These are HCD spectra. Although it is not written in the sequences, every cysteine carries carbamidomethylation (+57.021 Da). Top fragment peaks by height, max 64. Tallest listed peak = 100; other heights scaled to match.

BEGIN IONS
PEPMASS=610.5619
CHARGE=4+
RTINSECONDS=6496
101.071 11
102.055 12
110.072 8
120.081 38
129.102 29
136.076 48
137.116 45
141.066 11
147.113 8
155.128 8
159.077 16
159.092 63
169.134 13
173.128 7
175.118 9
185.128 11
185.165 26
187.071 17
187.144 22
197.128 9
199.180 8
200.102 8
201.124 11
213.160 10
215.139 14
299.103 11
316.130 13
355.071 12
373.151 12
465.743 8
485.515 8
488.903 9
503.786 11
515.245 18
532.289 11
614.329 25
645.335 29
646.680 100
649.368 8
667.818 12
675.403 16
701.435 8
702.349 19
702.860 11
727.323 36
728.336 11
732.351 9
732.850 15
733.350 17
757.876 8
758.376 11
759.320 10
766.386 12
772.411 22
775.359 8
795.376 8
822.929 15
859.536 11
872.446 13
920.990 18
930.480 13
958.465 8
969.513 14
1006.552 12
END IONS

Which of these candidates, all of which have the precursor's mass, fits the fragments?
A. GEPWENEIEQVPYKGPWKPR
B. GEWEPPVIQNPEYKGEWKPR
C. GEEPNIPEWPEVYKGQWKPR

B, peptide GEWEPPVIQNPEYKGEWKPR.

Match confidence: high
Peak annotations: 101.071 = imm Q, 102.055 = imm E, 136.076 = imm Y, 159.077 = a2, 159.092 = imm W, 169.134 = int. PV-CO, 175.118 = y1, 185.165 = int. VI-CO, 187.071 = b2, 197.128 = int. PV, 213.160 = int. VI, 316.130 = int. EW, 373.151 = b3, 532.289 = y8++, 614.329 = y15+++, 645.335 = y10++, 646.680 = y16+++, 649.368 = int. PPVIQN, 757.876 = y12-NH3++, 758.376 = y12-NH3++ isotope, 766.386 = y12++, 772.411 = y6, 822.929 = y13++, 920.990 = y15++, 969.513 = y16++